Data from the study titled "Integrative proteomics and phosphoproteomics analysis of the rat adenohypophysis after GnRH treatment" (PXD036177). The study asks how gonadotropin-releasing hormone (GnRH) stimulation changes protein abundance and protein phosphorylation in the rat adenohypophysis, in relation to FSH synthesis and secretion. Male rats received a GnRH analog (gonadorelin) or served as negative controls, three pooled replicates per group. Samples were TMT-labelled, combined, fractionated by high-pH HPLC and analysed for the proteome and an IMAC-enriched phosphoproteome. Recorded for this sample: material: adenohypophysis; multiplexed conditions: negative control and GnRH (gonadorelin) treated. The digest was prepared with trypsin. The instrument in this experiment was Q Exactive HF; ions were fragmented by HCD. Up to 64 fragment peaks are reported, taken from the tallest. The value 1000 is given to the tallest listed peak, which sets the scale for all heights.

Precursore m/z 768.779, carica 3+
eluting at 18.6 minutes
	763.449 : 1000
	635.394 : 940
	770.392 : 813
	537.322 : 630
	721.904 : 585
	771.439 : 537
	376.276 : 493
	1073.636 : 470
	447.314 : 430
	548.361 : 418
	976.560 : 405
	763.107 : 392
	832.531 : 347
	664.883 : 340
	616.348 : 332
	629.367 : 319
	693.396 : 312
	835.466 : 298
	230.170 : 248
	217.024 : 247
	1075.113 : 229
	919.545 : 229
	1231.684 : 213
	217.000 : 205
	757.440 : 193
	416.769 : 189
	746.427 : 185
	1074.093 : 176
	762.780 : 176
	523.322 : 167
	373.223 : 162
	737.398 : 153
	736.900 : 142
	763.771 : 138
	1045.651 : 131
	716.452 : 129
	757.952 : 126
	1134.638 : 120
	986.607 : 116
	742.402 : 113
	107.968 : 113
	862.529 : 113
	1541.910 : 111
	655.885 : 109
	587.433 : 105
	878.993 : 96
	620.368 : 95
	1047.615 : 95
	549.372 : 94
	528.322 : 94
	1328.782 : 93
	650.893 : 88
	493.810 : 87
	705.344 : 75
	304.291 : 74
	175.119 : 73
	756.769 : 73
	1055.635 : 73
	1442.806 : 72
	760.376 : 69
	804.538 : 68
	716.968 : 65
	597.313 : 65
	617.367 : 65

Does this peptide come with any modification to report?
Yes. Reportable: a TMT 6/10/11-plex tag on the N-terminus, a TMT 6/10/11-plex tag on K1 and a TMT 6/10/11-plex tag on K18.

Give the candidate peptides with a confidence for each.
(tmt)-K(tmt)TGSPGSPSAGGVQSTAK(tmt) (high, 99%)

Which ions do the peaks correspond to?
376.276 y1, 447.314 y2, 548.361 y3, 635.394 y4, 763.449 y5, 862.529 y6, 919.545 y7, 976.560 y8, 1047.615 y9, 1134.638 y10, 1231.684 y11, 616.348 y11++, 736.900 y14++, 587.433 b1, 832.531 b4, 416.769 b4++, 986.607 b6, 493.810 b6++, 1073.636 b7, 537.322 b7++, 629.367 b9++, 664.883 b10++, 693.396 b11++, 1442.806 b12, 721.904 b12++, 771.439 b13++, 835.466 b14++, 878.993 b15++, 746.427 y5-NH3, 373.223 y5-H2O++, 1055.635 b7-H2O, 528.322 b7-H2O++, 620.368 b9-H2O++, 655.885 b10-H2O++, 804.538 a4, 762.780 prec-H2O+++, 763.107 prec-NH3+++, 230.170 tag ion, 737.398 y14++ iso1

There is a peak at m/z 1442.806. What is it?
The peak at m/z 1442.806 is b12: the first 12 residues (KTGSPGSPSAGG), charge 1+.